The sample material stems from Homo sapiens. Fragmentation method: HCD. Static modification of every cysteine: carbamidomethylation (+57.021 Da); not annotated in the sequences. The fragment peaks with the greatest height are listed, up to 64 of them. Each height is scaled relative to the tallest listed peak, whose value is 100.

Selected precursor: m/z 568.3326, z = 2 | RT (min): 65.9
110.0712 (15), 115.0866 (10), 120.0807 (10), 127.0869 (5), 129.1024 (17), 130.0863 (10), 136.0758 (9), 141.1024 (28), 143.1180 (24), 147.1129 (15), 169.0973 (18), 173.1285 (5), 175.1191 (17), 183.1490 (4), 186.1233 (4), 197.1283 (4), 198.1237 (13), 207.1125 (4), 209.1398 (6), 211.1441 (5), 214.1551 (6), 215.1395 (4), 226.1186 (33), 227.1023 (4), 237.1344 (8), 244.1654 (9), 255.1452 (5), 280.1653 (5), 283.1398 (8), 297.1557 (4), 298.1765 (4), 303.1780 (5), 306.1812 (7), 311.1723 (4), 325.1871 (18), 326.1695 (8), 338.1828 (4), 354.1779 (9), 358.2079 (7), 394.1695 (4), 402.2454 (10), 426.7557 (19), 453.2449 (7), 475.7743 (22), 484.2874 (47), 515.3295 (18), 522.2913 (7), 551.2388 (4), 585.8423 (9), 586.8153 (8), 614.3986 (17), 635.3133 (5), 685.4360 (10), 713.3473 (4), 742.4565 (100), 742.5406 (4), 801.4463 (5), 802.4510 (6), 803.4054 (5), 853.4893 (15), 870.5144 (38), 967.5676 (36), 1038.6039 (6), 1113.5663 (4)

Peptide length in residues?
11 amino acid residues.

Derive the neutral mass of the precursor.
Subtract 1.00728 from the m/z and multiply the result by 2: 1134.651 Da.

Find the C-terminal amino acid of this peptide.
Residue: arginine (R).

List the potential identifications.
PAPQGAVLVQR [99%]

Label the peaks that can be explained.
175.1191 -> y1, 303.1780 -> y2, 402.2454 -> y3, 515.3295 -> y4, 614.3986 -> y5, 685.4360 -> y6, 742.4565 -> y7, 870.5144 -> y8, 967.5676 -> y9, 484.2874 -> y9++, 1038.6039 -> y10, 169.0973 -> b2, 853.4893 -> y8-NH3, 475.7743 -> y9-NH3++, 141.1024 -> a2, 198.1237 -> int. PQ-CO, 226.1186 -> int. PQ, 283.1398 -> int. PQG, 297.1557 -> int. APQ, 354.1779 -> int. APQG, 453.2449 -> int. PQGAV

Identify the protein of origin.
Metastasis-suppressor KiSS-1 (KISS1, Q15726), residues 95 to 105.

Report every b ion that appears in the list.
b2.

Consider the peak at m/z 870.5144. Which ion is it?
m/z 870.5144 is identified as y8, representing the last 8 residues (QGAVLVQR), charge 1+.

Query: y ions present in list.
y1, y2, y3, y4, y5, y6, y7, y8, y9 and y10.